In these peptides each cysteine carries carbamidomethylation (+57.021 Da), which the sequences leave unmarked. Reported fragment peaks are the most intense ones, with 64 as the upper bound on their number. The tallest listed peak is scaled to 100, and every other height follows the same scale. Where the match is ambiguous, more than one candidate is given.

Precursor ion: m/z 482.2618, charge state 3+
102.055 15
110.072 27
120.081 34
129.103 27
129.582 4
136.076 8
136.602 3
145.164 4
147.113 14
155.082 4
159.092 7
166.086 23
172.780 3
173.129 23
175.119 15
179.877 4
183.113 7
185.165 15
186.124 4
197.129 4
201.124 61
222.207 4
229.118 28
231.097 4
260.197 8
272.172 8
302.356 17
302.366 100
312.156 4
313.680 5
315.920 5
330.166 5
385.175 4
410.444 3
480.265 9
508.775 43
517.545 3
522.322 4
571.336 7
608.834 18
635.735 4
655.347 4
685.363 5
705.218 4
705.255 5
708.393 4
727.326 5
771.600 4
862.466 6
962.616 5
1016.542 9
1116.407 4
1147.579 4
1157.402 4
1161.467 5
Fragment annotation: {"imm. E": 102.06, "imm. H": 110.07, "imm. W": 159.09, "y1+": 175.12, "a2+": 201.12, "b2+": 229.12, "y2+": 272.17, "b3-H2O+": 312.16, "b3+": 330.17, "y8++": 480.27, "y9++": 508.78, "y4+": 571.34, "y11++": 608.83, "y5+": 708.39, "y7+": 862.47, "y9+": 1016.54}
Sequence: VETVGPGPHWIPR, probability 99%
Calculated monoisotopic mass: 1443.7623 Da
Error: +0.9 ppm
Bonds covered: 9 of 12
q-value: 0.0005
Protein match: Protein HflK (hflK, Q5ZY88)
Organism: Legionella pneumophila
Neutral mass: 1443.764 Da
Peptide ends: one end was not made by the enzyme
Order not fixed by the main ion series: V1-E2, G7-P8, W10-I11

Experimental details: Sample species: Legionella pneumophila. Protease for the digest: trypsin. Measured on Q Exactive (HCD).